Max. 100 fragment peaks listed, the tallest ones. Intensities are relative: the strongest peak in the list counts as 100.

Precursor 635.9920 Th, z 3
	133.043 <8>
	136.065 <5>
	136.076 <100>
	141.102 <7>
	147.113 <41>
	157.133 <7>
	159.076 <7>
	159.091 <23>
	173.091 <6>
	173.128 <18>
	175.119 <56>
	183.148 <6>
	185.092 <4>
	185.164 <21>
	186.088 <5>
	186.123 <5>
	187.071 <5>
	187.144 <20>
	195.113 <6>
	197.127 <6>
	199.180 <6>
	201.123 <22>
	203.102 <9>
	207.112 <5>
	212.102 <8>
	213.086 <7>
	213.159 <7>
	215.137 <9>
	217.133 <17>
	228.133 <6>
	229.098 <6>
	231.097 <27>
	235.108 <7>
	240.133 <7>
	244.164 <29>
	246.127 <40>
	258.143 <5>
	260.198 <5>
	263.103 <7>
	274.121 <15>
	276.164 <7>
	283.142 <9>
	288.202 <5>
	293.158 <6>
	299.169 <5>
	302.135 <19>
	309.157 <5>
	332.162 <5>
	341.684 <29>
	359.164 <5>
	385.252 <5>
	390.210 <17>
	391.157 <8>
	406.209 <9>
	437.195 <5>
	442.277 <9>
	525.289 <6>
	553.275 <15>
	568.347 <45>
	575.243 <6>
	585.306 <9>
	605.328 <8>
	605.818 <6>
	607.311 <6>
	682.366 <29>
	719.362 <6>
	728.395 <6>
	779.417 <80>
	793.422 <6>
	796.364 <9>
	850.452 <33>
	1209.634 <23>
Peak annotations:
- y(1), 175.119
- int. AGG, 186.088
- a(2), 235.108
- b(2), 263.103
- y(6)++, 293.158
- int. PPN, 309.157
- y(7)++, 341.684
- y(8)++, 390.210
- b(3), 391.157
- int. PPPN, 406.209
- int. PPPNF, 553.275
- y(6), 585.306
- y(7), 682.366
- y(8), 779.417
- b(7), 796.364
- y(9), 850.452
Proposed peptide: FDQPPPNFIAPPPQAGGR (confidence 0.90)
PTMs: none
Theoretical neutral mass: 1904.9533 Da
Precursor mass error: +0.4 ppm
Backbone bonds with an ion: 8 of 17
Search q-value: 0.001
Source protein: RNA helicase (DPMN_135998, A0A9D4JDD9)
Residues: 185-202
Measured neutral mass: 1904.954 Da
Stretches of unproven order: F1-D2, P4-N7, F8-I9, P13-G17

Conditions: The sample was taken from Dreissena polymorpha. Proteolysis was carried out with trypsin. Mass spectrometer: Q Exactive.